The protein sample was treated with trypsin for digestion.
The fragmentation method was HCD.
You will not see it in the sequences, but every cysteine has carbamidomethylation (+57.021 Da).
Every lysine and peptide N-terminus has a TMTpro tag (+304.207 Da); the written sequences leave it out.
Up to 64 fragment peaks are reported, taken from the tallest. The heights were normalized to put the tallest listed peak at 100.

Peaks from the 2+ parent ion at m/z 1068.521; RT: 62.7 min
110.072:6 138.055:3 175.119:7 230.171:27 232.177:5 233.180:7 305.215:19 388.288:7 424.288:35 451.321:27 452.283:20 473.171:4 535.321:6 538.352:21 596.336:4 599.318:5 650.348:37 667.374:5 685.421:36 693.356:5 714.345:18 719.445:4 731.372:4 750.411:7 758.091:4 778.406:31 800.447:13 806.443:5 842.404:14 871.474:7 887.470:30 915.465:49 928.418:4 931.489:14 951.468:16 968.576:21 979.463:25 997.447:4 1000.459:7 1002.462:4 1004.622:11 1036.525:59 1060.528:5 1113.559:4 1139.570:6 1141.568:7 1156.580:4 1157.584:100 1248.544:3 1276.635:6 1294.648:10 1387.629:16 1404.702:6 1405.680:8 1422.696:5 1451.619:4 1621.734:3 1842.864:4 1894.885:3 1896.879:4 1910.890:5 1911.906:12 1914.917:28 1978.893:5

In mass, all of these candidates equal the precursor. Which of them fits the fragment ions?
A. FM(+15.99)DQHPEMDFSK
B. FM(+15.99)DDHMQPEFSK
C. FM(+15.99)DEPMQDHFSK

A, that is, FM(+15.99)DQHPEMDFSK. The b and y ions that match come to 15 for A, 8 for B and 8 for C.

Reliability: confident, 99%
What each peak is: y7+ = 1157.584, p-CH4SO++ = 1036.525, b5-CH4SO+ = 915.465, b3-CH4SO+ = 650.348, y3+ = 685.421, a1+ = 424.288, b4-CH4SO+ = 778.406, y1+ = 451.321, b5+ = 979.463, y2+ = 538.352, b1+ = 452.283, tag ion = 305.215, b3+ = 714.345, a5+ = 951.468, b9-CH4SO+ = 1387.629, y5+ = 931.489, b4+ = 842.404, y4+ = 800.447, y8+ = 1294.648, y9-NH3+ = 1405.680, b7-CH4SO+ = 1141.568, y7-H2O+ = 1139.570, y9-H2O+ = 1404.702, y8-H2O+ = 1276.635, b2-CH4SO+ = 535.321, imm H = 110.072, y9+ = 1422.696, b2+ = 599.318, y6+ = 1060.528, b9+ = 1451.619, int PEMD = 473.171, b11-CH4SO+ = 1621.734